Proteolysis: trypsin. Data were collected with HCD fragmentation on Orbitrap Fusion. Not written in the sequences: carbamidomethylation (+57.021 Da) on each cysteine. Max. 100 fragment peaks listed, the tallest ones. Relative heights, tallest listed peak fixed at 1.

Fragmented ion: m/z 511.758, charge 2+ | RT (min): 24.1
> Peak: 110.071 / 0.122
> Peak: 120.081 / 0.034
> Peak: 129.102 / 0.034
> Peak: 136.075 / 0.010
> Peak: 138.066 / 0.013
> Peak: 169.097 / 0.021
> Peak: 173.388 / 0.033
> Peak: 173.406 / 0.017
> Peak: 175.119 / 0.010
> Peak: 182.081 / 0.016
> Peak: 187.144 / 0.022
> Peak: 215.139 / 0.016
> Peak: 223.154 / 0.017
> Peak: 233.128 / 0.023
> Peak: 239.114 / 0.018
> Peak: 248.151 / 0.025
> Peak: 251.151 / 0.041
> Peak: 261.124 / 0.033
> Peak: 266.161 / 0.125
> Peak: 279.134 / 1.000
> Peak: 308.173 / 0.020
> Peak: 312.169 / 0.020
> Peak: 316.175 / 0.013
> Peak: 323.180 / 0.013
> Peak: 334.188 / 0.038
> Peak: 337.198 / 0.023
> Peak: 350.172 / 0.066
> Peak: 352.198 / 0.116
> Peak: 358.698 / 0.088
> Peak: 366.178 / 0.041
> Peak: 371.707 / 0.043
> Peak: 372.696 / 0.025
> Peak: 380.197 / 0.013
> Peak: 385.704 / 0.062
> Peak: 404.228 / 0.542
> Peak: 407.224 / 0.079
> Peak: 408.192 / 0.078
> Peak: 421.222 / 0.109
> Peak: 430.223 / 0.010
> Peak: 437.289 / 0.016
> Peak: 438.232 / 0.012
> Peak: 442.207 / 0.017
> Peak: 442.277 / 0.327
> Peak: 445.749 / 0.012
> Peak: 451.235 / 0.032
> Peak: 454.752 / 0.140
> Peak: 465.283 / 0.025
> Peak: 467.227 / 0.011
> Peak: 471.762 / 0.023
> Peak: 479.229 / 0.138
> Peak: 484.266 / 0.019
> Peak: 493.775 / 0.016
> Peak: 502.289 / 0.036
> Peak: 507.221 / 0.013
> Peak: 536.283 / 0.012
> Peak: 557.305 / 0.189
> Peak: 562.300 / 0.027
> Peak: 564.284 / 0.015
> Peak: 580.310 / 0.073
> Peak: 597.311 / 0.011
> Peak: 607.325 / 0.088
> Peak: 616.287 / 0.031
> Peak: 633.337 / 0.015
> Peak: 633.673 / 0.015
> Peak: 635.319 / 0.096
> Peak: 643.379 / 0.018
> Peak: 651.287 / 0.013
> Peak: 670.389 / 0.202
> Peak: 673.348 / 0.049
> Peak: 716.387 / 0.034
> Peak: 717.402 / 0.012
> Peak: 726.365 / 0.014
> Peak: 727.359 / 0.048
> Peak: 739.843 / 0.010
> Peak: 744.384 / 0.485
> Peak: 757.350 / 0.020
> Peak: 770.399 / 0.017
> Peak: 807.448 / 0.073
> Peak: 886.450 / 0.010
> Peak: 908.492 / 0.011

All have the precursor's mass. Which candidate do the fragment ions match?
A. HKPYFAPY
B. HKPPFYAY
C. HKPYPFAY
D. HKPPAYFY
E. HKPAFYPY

The answer is A, HKPYFAPY.

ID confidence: strong
Matched peaks: 110.071 immonium H, 120.081 immonium F, 136.075 immonium Y, 182.081 y1+, 248.151 b2-H2O+, 261.124 y2-H2O+, 266.161 b2+, 279.134 y2+, 350.172 y3+, 372.696 b6++, 408.192 internal-PYF, 421.222 b7++, 479.229 y4-H2O+, 673.348 b5+, 716.387 a6+, 727.359 b6-NH3+, 744.384 b6+, 757.350 y6+